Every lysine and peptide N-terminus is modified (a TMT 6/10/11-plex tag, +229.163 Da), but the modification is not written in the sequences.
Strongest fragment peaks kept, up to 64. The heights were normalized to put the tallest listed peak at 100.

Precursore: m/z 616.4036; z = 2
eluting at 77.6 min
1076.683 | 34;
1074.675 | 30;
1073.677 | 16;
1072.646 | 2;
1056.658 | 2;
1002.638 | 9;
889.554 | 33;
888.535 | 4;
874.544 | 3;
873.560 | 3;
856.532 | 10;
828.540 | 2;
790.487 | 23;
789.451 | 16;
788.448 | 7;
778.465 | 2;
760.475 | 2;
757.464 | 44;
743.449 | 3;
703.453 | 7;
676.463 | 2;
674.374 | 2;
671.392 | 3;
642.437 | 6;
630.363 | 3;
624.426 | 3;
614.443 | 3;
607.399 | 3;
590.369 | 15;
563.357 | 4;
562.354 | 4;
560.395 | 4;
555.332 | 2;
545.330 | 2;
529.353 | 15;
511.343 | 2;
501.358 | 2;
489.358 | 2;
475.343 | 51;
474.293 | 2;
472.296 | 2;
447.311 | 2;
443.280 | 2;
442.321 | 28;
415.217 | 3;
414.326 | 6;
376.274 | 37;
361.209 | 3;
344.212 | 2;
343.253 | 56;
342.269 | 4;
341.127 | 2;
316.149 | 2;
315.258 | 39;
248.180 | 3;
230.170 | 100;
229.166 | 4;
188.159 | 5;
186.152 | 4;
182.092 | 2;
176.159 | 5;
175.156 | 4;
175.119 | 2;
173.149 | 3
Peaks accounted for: [(376.274, "y1"), (475.343, "y2"), (590.369, "y3"), (703.453, "y4"), (790.487, "y5"), (889.554, "y6"), (343.253, "b1"), (442.321, "b2"), (529.353, "b3"), (642.437, "b4"), (757.464, "b5"), (856.532, "b6"), (511.343, "b3-H2O"), (624.426, "b4-H2O"), (315.258, "a1"), (414.326, "a2"), (501.358, "a3"), (614.443, "a4"), (828.540, "a6"), (607.399, "precursor-H2O(2+)"), (316.149, "int SLD"), (415.217, "int VSLD"), (230.170, "cleaved tag")]
Top hit: IVSLDVK [high, 99%]
PTMs: only the fixed ones
Formula: C51[13C]8H104N10[15N]2O15
Precursor mass error: -2.2 ppm
Bond coverage: 6 of 6
Source protein: Dusky (dy, Q9VYU7)
Location: 248-254
Species: Drosophila melanogaster
Precursor neutral mass: 1230.793 Da
Residues the ladder does not order: none
Likely also present: MLAELAK (2+), giving y2 447.311, b2 474.293, b3 545.330, y3 560.395, b4 674.374, y5 760.475, y6 873.560

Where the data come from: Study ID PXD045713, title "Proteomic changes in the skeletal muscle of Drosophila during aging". This sample is of Drosophila melanogaster origin. Protease for the digest: trypsin. Which instrument and fragmentation? Orbitrap Fusion and HCD.